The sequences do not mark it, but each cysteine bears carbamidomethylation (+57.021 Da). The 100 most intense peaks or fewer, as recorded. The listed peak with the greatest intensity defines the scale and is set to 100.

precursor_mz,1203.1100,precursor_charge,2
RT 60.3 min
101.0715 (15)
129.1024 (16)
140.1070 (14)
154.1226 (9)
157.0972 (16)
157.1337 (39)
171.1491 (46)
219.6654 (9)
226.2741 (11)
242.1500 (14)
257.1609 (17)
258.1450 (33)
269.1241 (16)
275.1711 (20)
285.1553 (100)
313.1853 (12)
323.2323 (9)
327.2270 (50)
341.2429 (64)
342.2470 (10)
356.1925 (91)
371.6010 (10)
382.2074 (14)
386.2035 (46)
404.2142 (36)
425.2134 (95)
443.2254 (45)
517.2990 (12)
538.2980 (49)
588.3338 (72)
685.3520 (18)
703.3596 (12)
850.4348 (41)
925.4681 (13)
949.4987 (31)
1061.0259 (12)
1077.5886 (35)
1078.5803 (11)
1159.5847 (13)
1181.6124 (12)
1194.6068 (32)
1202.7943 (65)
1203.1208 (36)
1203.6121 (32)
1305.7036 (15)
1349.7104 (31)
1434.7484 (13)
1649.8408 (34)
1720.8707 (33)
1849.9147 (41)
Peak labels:
| m/z | ion |
|---|---|
| 275.17 | y(2) +QK |
| 404.21 | y(3) +E |
| 517.30 | y(4) +I |
| 588.33 | y(5) +A |
| 703.36 | y(6) +D |
| 850.43 | y(7) +F |
| 949.50 | y(8) +V |
| 1077.59 | y(9) +K |
| 1305.70 | y(11) +LD |
| 1434.75 | y(12) +E |
| 1649.84 | y(14) +SQ |
| 1720.87 | y(15) +A |
| 1849.91 | y(16) +E |
| 925.47 | y(16)²⁺ |
| 157.10 | b(1) +[Carbamyl]-L |
| 285.16 | b(2) +Q |
| 356.19 | b(3) +A |
| 443.23 | b(4) +S |
| 685.35 | b(6) +IE |
| 258.15 | y(2)-NH3 |
| 386.20 | y(3)-H2O |
| 425.21 | b(4)-H2O |
| 538.30 | b(5)-H2O |
| 129.10 | a(1) |
| 257.16 | a(2) |
| 1194.61 | parent-NH3²⁺ |
| 1203.12 | parent²⁺ |
| 101.07 | imm Q |
| 1203.61 | parent²⁺ 13C |
Peptide: [Carbamyl]-LQASIEASQELDKVFDAIEQK (0.90)
Formula: C104H169N27O38; Share of listed intensity explained: 69%; From protein: Inverted formin-2 (Inf2, Q0GNC1); Residues: 902-922; Neutral mass: 2404.205 Da

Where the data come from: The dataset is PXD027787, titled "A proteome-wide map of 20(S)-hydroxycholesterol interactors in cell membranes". The sample originates from Mus musculus. Sample details: strain: NIH3T3; material: cell lysate; extract: biotinylated 20(S)-hydroxycholesterol probe pulldown. Digest: trypsin. The fragmentation method was HCD.